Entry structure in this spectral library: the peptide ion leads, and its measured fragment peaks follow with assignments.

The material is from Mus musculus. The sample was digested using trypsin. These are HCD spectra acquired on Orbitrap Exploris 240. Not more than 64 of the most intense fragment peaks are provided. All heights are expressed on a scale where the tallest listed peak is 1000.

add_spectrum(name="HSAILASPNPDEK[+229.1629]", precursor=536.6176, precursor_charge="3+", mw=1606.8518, mz=[110.0698, 112.0853, 136.0737, 143.1159, 158.0901, 167.0791, 175.1162, 184.1052, 185.0893, 195.0733, 207.0845, 212.0997, 213.0837, 225.0949, 228.1031, 230.1665, 248.1105, 248.1767, 260.1100, 266.1204, 272.1558, 272.1675, 278.1206, 293.0720, 296.1306, 359.1972, 363.2076, 376.2699, 381.2187, 391.2029, 409.2130, 461.2809, 461.7810, 480.2480, 487.3001, 489.7786, 494.3009, 504.2822, 504.3294, 505.3100, 518.5882, 522.2950, 525.2986, 549.2690, 561.8221, 565.3363, 566.8166, 567.2798, 575.3209, 582.3512, 593.3308, 602.3262, 603.3079, 610.8105, 619.3253, 620.3355, 630.3179, 662.3512, 680.3614, 699.3762, 717.3856, 719.8605, 831.4280, 842.3947], intensity=[788, 44, 117, 47, 48, 176, 170, 128, 141, 42, 64, 327, 131, 282, 51, 528, 108, 732, 42, 47, 56, 44, 83, 55, 289, 247, 47, 426, 133, 55, 434, 43, 49, 62, 219, 112, 84, 69, 83, 657, 46, 328, 61, 48, 68, 55, 46, 59, 86, 51, 204, 42, 42, 50, 55, 677, 46, 202, 144, 74, 1000, 59, 70, 87], ann=["imm H", "", "", "", "", "int(SP-H2O)", "", "int(PN-CO)", "int(SP)", "", "b2-H2O", "int(PN)", "int(PD)", "b2", "", "tag ion", "", "", "", "", "int(SAI)", "", "b3-H2O", "", "b3", "y4(2+)", "", "y1", "a4", "b4-H2O", "b4", "", "", "", "y2-H2O", "", "a5", "b5-H2O", "", "y2", "", "b5", "", "", "", "a6", "", "", "b6-H2O", "", "b6", "y3-H2O", "y3-NH3", "", "", "y3", "", "b7-H2O", "b7", "y4-H2O", "y4", "", "y5", ""])
Probability: 0.99

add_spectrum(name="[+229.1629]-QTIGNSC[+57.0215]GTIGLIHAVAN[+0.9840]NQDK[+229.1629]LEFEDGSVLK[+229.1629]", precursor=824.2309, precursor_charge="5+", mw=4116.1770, mz=[110.0698, 120.0790, 133.0411, 136.0737, 175.1161, 209.0996, 227.0627, 228.1009, 230.1663, 248.1769, 376.2698, 415.7253, 459.2689, 477.3158, 488.3490, 489.3522, 535.2875, 564.3462, 565.7676, 572.3513, 588.4190, 622.3083, 629.3712, 635.3819, 642.3926, 675.4481, 715.4120, 732.4715, 734.3457, 743.4125, 763.4391, 788.8618, 789.4572, 830.4429, 832.9222, 841.4329, 845.4016, 847.4943, 860.4658, 876.9526, 880.9208, 902.9672, 918.1356, 926.4866, 931.5031, 932.5096, 934.4640, 934.9654, 987.5165, 991.5132, 998.8487, 1019.5165, 1062.5575, 1082.5587, 1090.8873, 1130.5334, 1143.5721, 1148.5438, 1171.5721, 1183.5940, 1261.6229, 1318.6449, 1431.7172, 1544.8076], intensity=[206, 341, 90, 92, 56, 74, 55, 71, 355, 66, 701, 99, 154, 90, 64, 1000, 51, 197, 49, 206, 197, 77, 115, 130, 88, 60, 55, 122, 52, 165, 56, 55, 72, 109, 61, 141, 55, 69, 79, 88, 54, 93, 66, 99, 62, 75, 110, 141, 73, 120, 89, 171, 53, 59, 51, 56, 71, 53, 111, 54, 73, 71, 128, 102], ann=["imm H", "imm F", "imm C(cam)", "", "", "int(HA)", "", "", "tag ion", "", "y1", "", "b2", "", "", "y2", "", "", "", "b3", "y3", "", "b4", "", "", "y4", "int(DK[+229.1629]LE)", "y5", "", "b5", "", "", "", "b6", "b14-NH3(2+)", "b14(2+)", "", "y6", "", "b15(2+)", "", "", "b22(3+)", "b16(2+)", "", "", "", "", "", "", "b24(3+)", "b18(2+)", "", "", "b26(3+)", "b9-H2O", "", "b9", "", "", "b10", "b11", "b12", "b13"])
Probability: 0.90
Not ruled out: [+229.1629]-QTIGNSC[+57.0215]GTIGLIHAVANN[+0.9840]QDK[+229.1629]LEFEDGSVLK[+229.1629] (confidence 0.05)